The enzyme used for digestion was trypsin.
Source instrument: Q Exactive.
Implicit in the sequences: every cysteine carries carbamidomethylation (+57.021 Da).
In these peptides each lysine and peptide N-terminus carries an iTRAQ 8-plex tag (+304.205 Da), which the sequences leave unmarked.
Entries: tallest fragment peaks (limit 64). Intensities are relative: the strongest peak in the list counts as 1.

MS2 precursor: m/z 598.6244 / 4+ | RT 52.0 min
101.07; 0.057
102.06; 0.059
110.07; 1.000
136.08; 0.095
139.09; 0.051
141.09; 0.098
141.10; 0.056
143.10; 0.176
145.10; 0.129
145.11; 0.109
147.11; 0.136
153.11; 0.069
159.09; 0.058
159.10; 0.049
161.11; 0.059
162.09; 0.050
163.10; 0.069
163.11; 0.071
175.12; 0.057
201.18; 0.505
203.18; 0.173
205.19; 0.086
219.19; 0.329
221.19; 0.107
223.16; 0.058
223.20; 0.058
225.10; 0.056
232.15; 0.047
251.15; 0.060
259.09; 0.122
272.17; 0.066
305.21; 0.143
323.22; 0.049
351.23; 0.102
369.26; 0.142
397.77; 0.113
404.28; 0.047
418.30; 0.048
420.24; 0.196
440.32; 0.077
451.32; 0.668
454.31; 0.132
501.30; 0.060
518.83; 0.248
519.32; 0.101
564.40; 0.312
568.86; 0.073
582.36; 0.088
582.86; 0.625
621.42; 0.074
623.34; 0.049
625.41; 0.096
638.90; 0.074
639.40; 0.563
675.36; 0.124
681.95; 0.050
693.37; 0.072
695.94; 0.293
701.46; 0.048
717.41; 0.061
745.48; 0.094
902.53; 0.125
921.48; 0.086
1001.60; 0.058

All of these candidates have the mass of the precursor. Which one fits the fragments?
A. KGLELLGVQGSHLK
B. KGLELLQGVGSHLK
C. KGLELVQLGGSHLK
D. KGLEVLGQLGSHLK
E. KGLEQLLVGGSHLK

E, peptide KGLEQLLVGGSHLK. Matched ions (b and y): 8 for A, 11 for B, 10 for C, 8 for D and 15 for E.

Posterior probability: 99%
Annotation:
ion	m/z
immonium Q	101.07
immonium E	102.06
immonium H	110.07
int HL-CO	223.16
int SH	225.10
int HL	251.15
whole tag	305.21
y3++	351.23
b1++	369.26
b2++	397.77
y1	451.32
b3++	454.31
y7++	501.30
b4++	518.83
y2	564.40
b5++	582.86
b6++	639.40
b7++	695.94
y3	701.46
b8++	745.48
y6	902.53
y7	1001.60